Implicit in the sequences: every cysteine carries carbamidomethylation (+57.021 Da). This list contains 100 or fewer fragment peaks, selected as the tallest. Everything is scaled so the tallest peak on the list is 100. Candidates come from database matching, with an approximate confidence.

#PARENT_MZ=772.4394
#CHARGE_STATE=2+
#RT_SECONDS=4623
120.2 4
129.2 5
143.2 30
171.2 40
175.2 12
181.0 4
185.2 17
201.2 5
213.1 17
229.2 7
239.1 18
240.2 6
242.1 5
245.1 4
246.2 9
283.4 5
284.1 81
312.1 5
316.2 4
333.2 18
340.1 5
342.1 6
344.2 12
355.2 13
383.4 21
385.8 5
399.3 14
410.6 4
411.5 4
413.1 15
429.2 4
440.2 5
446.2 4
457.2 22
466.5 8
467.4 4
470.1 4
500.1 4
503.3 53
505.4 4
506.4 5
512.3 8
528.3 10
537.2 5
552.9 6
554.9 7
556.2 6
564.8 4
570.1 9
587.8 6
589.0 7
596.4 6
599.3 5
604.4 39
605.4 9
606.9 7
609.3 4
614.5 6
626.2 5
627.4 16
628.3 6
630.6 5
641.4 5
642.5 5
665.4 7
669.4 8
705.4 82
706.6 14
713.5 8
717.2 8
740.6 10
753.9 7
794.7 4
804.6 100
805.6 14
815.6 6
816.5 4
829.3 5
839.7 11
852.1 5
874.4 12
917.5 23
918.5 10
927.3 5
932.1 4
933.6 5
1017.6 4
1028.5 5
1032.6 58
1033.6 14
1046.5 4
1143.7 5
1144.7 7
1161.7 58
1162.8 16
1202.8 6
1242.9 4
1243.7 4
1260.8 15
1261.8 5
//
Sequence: AVIVEDIVTTGLSAR (near certain, 99%)
Mods: none
Formula: C67H118N18O23
Theoretical neutral mass: 1542.8617 Da
Precursor mass error: +1.6 ppm
Share of listed intensity explained: 64%
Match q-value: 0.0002
Protein match: Orotate phosphoribosyltransferase (pyrE, A9VYY9)
Position in protein: 113-127
Taxon: Methylorubrum extorquens
Residues the ladder does not order: A1-V2, G11-L12
Fragment annotation:
mz,ion
143.2,a2
171.2,b2
175.2,y1
229.2,y2-NH3
246.2,y2
284.1,b3
316.2,y3-NH3
333.2,y3
383.4,b4
503.3,y5
512.3,b5
599.3,a6
604.4,y6
605.4,y6 13C
609.3,b6-H2O
627.4,b6
628.3,b6 13C
705.4,y7
706.6,y7 13C
740.6,b7
804.6,y8
805.6,y8 13C
917.5,y9
918.5,y9 13C
1032.6,y10
1033.6,y10 13C
1143.7,y11-H2O
1144.7,y11-NH3
1161.7,y11
1162.8,y11 13C
1243.7,y12-NH3
1260.8,y12
1261.8,y12 13C

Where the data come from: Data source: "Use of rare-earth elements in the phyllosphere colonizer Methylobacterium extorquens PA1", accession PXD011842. The sample material stems from Methylorubrum extorquens PA1. The sample: strain: PA1; material: bacterial cells. Enzyme: trypsin. Acquired on Orbitrap Fusion with HCD. Expect fragment mass errors of up to 0.5 m/z.